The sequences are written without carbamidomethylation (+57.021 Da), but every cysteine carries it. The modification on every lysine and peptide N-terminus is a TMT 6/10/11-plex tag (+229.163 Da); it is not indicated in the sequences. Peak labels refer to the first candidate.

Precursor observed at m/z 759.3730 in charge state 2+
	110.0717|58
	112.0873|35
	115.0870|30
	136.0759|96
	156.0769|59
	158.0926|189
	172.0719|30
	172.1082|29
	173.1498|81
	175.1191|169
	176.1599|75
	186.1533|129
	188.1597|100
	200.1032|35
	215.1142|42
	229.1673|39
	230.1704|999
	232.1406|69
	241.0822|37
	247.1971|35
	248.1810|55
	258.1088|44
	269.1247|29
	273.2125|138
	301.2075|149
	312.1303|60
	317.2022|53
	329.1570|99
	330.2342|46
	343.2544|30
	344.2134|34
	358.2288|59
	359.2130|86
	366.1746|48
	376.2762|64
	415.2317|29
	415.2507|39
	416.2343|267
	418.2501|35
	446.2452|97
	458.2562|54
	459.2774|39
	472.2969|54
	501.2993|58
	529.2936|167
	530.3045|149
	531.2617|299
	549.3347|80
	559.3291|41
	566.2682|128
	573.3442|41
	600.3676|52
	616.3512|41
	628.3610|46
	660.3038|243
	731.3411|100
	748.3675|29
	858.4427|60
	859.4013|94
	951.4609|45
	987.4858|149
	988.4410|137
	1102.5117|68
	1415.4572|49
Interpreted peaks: 175.1191 -> y1 +R; 232.1406 -> y2 +G; 530.3045 -> y5 +LAN; 858.4427 -> y8 +AQE; 987.4858 -> y9 +E; 1102.5117 -> y10 +D; 301.2075 -> b1 +A; 416.2343 -> b2 +D; 531.2617 -> b3 +D; 660.3038 -> b4 +E; 731.3411 -> b5 +A; 859.4013 -> b6 +Q; 988.4410 -> b7 +E; 158.0926 -> y1-17; 215.1142 -> y2-17; 329.1570 -> y3-17; 273.2125 -> a1; 172.0719 -> NG internal; 172.1082 -> AQ-28 internal; 200.1032 -> AQ internal; 258.1088 -> QE internal; 112.0873 -> imm(R-17); 230.1704 -> cleaved tag
Candidate: ADDEAQELANGR
How sure: 0.99
Mods: only the fixed ones; Monoisotopic mass: 1516.7321 Da; Precursor mass error: -0.4 ppm; Share of listed intensity explained: 60%; Backbone bonds with an ion: 9 of 11; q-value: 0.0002

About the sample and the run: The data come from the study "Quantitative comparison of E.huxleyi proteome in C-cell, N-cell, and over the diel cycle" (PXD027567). Material from Emiliania huxleyi was analysed. The protease here was trypsin. Instrument and fragmentation method: Q Exactive HF, HCD.